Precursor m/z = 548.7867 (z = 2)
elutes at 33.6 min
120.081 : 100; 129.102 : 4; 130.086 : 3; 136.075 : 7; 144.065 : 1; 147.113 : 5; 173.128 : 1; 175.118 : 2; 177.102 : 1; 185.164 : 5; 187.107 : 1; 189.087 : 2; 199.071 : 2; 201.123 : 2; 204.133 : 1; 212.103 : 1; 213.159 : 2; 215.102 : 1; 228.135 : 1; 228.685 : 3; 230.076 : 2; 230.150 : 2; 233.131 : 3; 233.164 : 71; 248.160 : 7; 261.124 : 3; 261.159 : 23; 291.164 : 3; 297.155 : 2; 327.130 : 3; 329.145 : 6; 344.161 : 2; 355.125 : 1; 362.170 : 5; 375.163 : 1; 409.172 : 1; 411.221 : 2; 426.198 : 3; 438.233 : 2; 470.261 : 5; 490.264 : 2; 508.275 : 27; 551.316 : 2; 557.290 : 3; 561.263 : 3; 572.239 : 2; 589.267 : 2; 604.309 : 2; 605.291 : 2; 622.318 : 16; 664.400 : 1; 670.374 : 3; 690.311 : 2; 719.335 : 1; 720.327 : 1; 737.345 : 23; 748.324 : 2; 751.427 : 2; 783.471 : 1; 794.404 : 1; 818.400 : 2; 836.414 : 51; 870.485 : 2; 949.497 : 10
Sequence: FLVDNPYTK [high, 99%]
Mods: none
Molecular formula: C52H77N11O15
Error: -1.1 ppm
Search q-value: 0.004
Order taken from the database: none
Ion assignments: imm. F at 120.08; y(1)-H2O at 129.10; y(1)-NH3 at 130.09; imm. Y at 136.08; y(1) at 147.11; internal-LV-CO at 185.16; internal-VD-CO at 187.11; internal-NP at 212.10; internal-LV at 213.16; internal-VD at 215.10; internal-DN at 230.08; y(2)-H2O at 230.15; a(2) at 233.16; y(2) at 248.16; internal-PY at 261.12; b(2) at 261.16; internal-DNP at 327.13; internal-VDN at 329.15; internal-PYT-H2O at 344.16; internal-PYT at 362.17; internal-NPY at 375.16; y(3) at 411.22; internal-VDNP at 426.20; y(4)-H2O at 490.26; y(4) at 508.28; y(5)-H2O at 604.31; y(5)-NH3 at 605.29; y(5) at 622.32; y(6)-H2O at 719.34; y(6) at 737.35; y(7)-H2O at 818.40; y(7) at 836.41; y(8) at 949.50

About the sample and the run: The enzyme used for digestion was trypsin. Spectra from Q Exactive HF, fragmentation method HCD.